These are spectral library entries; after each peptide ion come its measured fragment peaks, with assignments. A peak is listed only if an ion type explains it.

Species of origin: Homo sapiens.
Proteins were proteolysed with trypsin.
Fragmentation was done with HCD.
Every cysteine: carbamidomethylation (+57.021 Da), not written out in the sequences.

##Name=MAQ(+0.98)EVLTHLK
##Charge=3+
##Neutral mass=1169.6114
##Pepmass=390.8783
|| MZ || intensity || assignment ||
|| 203.085 || 18 || b2 ||
|| 249.656 || 7 || y4²⁺ ||
|| 260.196 || 22 || y2 ||
|| 306.198 || 14 || y5²⁺ ||
|| 330.129 || 31 || internal AQ(+0.98)E ||
|| 332.128 || 7 || b3 ||
|| 352.198 || 51 || internal LTH ||
|| 397.256 || 48 || y3 ||
|| 411.248 || 21 || y7-H2O²⁺ ||
|| 429.196 || 5 || internal AQ(+0.98)EV ||
|| 461.170 || 8 || b4 ||
|| 465.283 || 14 || internal LTHL ||
|| 475.768 || 21 || y8-H2O²⁺ ||
|| 498.304 || 100 || y4 ||
|| 520.294 || 9 || y9²⁺ ||
|| 593.379 || 8 || y5-H2O ||
|| 611.386 || 88 || y5 ||
|| 710.457 || 57 || y6 ||
|| 821.485 || 7 || y7-H2O ||
|| 839.500 || 44 || y7 ||
END
Reliability: 99%